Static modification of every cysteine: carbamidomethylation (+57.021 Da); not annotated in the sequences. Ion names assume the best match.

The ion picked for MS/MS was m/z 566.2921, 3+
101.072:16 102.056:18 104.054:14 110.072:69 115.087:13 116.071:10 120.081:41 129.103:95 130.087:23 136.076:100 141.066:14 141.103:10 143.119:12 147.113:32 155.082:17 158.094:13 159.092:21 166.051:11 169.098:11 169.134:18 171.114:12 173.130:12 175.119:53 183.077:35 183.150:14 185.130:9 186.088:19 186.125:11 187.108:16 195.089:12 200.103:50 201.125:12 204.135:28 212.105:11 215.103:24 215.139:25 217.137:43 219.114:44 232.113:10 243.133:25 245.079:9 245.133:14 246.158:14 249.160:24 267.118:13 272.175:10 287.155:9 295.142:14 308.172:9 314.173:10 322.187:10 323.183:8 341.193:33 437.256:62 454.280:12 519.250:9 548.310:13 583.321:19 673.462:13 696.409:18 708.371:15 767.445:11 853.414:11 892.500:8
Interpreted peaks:
mz,ion
101.072,Imm-Q
102.056,Imm-E
104.054,Imm-M
110.072,Imm-H
129.103,y(1)-18
130.087,y(1)-17
147.113,y(1)
183.077,b(2)-17
186.125,y(2)-18
187.108,y(2)-17
200.103,b(2)
204.135,y(2)
308.172,int IHG
314.173,int LEA
323.183,y(3)-18
341.193,y(3)
437.256,y(4)-17
454.280,y(4)
583.321,y(5)
696.409,y(6)
767.445,y(7)
Peptide: AQMLEAANTAIEIHGK
Estimated confidence: confident, 99%
Could also be: none found
Monoisotopic mass: 1695.8614 Da
Error: -4.1 ppm
Explained intensity: 42%
Cleavages seen: 8 of 15
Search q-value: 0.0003
Source protein: eIF-2-alpha kinase activator GCN1 (NCU05803, Q7S5P0)
Species: Neurospora crassa
Precursor neutral mass: 1695.854 Da
Order not shown by the fragments: A1-Q2, M3-T9

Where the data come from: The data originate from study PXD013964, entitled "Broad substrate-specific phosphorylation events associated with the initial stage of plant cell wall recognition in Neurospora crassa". Sample source (organism): Neurospora crassa. Conditions of this sample: strain: FGSC 2489; genotype: wild type; medium: Vogel's salts, pre-grown on 2% sucrose; treatment: D-galacturonic acid + L-rhamnose; dose: 1 mM each; time: 2 minute. The enzyme used for digestion was trypsin. Spectra from Q Exactive.